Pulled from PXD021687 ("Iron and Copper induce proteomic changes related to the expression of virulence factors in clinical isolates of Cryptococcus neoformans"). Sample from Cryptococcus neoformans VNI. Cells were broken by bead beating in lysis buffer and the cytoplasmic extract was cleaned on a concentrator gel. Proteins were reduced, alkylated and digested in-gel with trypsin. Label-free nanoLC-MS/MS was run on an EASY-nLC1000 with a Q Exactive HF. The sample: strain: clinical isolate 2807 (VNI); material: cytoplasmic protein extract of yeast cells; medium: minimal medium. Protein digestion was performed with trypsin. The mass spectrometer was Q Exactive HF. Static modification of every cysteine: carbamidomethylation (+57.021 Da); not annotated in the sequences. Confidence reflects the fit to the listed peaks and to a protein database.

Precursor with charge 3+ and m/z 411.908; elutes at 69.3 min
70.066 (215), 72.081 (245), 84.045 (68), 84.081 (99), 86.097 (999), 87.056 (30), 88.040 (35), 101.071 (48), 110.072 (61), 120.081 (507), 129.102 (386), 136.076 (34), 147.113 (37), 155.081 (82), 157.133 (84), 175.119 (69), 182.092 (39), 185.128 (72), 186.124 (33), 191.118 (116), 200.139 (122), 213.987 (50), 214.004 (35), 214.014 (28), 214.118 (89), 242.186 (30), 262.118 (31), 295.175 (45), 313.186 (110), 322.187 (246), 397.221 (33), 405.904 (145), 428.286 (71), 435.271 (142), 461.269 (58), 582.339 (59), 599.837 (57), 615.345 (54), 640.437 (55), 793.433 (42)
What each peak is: 175.119 [y1] | 322.187 [y2] | 435.271 [y3] | 582.339 [y4] | 793.433 [y6] | 397.221 [y6 2+] | 461.269 [y7 2+] | 313.186 [b3] | 182.092 [b2-H2O] | 295.175 [b3-H2O] | 101.071 [a1] | 405.904 [p-H2O 3+] | 157.133 [int(AI-CO)] | 185.128 [int(AI)] | 242.186 [int(IK)] | 262.118 [int(NF)] | 70.066 [immonium P] | 84.045 [immonium Q-NH3] | 84.081 [immonium K-NH3] | 86.097 [immonium L/I] | 87.056 [immonium N] | 120.081 [immonium F]
Putative peptide: QAIKPNFLFR, probability 0.99
Molecular formula: C59H92N16O13 | Intensity explained: 67% | Bond coverage: 6 of 9 | Protein match: cAMP-dependent protein kinase regulatory subunit (CNAG_00570, J9VH50) | Organism: Cryptococcus neoformans | Residues the ladder does not order: Q1-I3, P5-N6